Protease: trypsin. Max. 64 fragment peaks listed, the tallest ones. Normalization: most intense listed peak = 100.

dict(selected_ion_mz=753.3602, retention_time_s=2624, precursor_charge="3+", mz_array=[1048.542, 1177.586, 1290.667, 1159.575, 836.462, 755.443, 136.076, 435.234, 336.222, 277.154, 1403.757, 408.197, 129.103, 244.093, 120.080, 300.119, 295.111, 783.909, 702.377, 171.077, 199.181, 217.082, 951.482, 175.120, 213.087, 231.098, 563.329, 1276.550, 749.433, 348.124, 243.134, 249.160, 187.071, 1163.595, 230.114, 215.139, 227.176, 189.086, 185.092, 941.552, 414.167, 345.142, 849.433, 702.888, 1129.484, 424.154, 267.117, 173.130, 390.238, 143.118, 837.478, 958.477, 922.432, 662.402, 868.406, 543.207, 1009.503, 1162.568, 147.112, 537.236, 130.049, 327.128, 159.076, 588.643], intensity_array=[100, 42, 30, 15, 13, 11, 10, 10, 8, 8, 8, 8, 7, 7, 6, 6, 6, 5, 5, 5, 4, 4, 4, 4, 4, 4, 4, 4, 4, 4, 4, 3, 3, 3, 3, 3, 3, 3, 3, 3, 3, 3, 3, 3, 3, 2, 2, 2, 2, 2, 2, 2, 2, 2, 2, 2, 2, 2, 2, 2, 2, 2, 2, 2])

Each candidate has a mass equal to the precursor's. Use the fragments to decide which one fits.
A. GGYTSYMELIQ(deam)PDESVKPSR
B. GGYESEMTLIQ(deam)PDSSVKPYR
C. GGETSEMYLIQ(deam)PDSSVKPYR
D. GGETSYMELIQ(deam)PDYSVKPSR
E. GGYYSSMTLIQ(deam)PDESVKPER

Which one? C, GGETSEMYLIQ(deam)PDSSVKPYR.

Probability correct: 99%
Peak annotations: 175.120 y1; 435.234 y3; 563.329 y4; 662.402 y5; 749.433 y6; 836.462 y7; 951.482 y8; 1048.542 y9; 1177.586 y10; 1290.667 y11; 1403.757 y12; 702.377 y12²⁺; 783.909 y13²⁺; 849.433 y14²⁺; 244.093 b3; 345.142 b4; 1159.575 y10-H2O; 327.128 b4-H2O; 414.167 b5-H2O; 543.207 b6-H2O; 159.076 int(GE-CO); 171.077 int(TS-H2O); 185.092 int(PD-CO); 187.071 int(GE); 189.086 int(TS); 199.181 int(LI-CO); 213.087 int(PD); 215.139 int(IQ(deam)-CO); 217.082 int(SE); 227.176 int(LI); 231.098 int(ET); 243.134 int(IQ(deam)); 249.160 int(YL-CO); 267.117 int(MY-CO); 277.154 int(YL); 295.111 int(MY); 300.119 int(PDS); 348.124 int(SEM); 390.238 int(YLI); 408.197 int(MYL); 424.154 int(EMY); 537.236 int(EMYL); 136.076 imm. Y